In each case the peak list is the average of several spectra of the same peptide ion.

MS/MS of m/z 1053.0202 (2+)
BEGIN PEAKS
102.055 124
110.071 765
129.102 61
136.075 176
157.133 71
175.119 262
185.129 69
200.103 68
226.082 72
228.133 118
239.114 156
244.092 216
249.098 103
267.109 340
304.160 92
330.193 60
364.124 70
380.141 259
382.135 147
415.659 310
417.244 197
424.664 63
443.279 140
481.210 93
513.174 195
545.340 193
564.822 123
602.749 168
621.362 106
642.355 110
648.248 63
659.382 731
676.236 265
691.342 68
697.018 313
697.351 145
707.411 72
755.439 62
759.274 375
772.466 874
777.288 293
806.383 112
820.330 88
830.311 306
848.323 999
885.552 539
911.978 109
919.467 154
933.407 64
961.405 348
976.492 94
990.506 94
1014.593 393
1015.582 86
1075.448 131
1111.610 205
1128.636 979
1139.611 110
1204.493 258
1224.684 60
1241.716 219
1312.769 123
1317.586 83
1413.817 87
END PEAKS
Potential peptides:
  HEDM[Oxidation]YTAINELINKLER [confident]
Share of listed intensity explained: 56% | Backbone bonds with an ion: 13 of 16 | Protein match: Ribosome-associated inhibitor A (raiA, P0AD49) | Taxon: Escherichia coli | Stretches of unproven order: H1-E2, M4-Y5, T6-A7
Interpreted peaks:
  175.119 y1
  304.160 y2
  417.244 y3
  545.340 y4
  659.382 y5
  772.466 y6
  885.552 y7
  1014.593 y8
  1128.636 y9
  564.822 y9++
  1241.716 y10
  621.362 y10++
  707.411 y12++
  267.109 b2
  382.135 b3
  642.355 y5-NH3
  755.439 y6-NH3
  1111.610 y9-NH3
  1224.684 y10-NH3
  249.098 b2-H2O
  364.124 b3-H2O
  239.114 a2
  157.133 AI-CO internal
  185.129 AI internal
  226.082 NE-H2O internal
  228.133 IN internal
  244.092 NE internal
  102.055 immonium E
  110.071 immonium H
  136.075 immonium Y
  1015.582 y8 iso1

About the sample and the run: The sample is from Escherichia coli. MS2 fragmentation method: HCD.